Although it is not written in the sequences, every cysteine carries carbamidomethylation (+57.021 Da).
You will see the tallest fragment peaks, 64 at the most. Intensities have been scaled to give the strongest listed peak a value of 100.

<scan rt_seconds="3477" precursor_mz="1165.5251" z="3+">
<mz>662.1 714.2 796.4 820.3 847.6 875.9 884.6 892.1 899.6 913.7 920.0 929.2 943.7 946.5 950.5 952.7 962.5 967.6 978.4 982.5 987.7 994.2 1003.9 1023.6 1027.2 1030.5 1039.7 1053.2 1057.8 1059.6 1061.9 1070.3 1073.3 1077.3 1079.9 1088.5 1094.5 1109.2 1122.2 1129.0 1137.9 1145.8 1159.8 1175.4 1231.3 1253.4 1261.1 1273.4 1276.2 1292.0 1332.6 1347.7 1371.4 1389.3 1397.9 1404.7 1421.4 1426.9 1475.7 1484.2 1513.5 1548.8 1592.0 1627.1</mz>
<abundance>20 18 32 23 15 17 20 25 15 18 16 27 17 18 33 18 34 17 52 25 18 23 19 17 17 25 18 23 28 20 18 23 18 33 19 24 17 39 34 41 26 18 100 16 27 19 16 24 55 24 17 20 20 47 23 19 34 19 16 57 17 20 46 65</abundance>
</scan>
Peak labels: {"1332.6": "y22^2", "1592.0": "y27^2", "1627.1": "y28^2 +A", "884.6": "b16-H2O^2", "820.3": "b15^2 or y13^2", "920.0": "b17-H2O^2 or y15-H2O^2", "929.2": "y15^2 or b17^2", "978.4": "b18^2 or y16^2", "1159.8": "precursor-H2O^3"}
Leading candidate: IKASEGMNNGCDFDVFAVINNNTPEEHRCR
Probability correct: 0.90
Not ruled out: none found
Mods: only the fixed ones
Calculated mass: 3493.5562 Da
Intensity explained: 22%
Cleavages seen: 3 of 29
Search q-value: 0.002
From protein: Protein-glutamine gamma-glutamyltransferase 2 (TGM2, A0ABM5G4V5)
Position in protein: 475-504
Protein's organism: Pogona vitticeps
Stretches of unproven order: I1-K2, S4-N8, N9-R30

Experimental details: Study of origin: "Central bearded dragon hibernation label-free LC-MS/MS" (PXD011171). Sample organism: Pogona vitticeps. Enzymatic digestion was performed using trypsin. Data were collected on Orbitrap Fusion Lumos. Fragment masses are of low resolution, good to about 0.5 m/z.